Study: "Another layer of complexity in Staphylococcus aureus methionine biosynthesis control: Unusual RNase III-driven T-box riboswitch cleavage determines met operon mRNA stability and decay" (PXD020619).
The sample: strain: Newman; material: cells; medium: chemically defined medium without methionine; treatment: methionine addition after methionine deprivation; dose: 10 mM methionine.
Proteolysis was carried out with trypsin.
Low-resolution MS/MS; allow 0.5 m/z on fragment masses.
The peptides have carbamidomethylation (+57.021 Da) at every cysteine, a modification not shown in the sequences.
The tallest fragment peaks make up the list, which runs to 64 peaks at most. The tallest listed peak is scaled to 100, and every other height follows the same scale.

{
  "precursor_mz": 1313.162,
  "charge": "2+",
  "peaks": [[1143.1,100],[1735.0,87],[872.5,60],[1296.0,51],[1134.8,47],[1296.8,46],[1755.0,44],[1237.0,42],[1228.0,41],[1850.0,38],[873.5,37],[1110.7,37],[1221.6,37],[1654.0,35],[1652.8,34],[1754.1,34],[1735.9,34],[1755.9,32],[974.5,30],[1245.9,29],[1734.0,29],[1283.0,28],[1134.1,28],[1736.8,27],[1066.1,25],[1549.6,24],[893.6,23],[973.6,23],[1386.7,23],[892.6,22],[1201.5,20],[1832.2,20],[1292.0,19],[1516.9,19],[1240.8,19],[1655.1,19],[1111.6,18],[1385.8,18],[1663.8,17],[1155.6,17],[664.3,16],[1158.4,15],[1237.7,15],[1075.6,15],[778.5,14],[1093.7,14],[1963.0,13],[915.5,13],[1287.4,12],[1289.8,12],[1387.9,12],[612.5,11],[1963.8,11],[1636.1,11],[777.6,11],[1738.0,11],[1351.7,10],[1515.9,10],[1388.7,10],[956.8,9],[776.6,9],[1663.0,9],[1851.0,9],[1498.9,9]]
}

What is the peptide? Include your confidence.
LLDK[Label:13C(6)15N(2)]GEIDANYFQHTPYLNTEK[Label:13C(6)15N(2)]
Assignment confidence: 0.99

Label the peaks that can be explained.
y5 = 612.5, b6 = 664.3, b7 = 777.6, y7 = 872.5, y7 M+1 = 873.5, b8 = 892.6, y8 = 973.6, y9-NH3 = 1093.7, y9 = 1110.7, y9 M+1 = 1111.6, b11 = 1240.8, y11 = 1385.8, b13-NH3 = 1498.9, b13 = 1515.9, b14 = 1652.8, b14 M+1 = 1654.0, y13 = 1663.0, y14 = 1734.0, b15 = 1754.1, b15 M+1 = 1755.0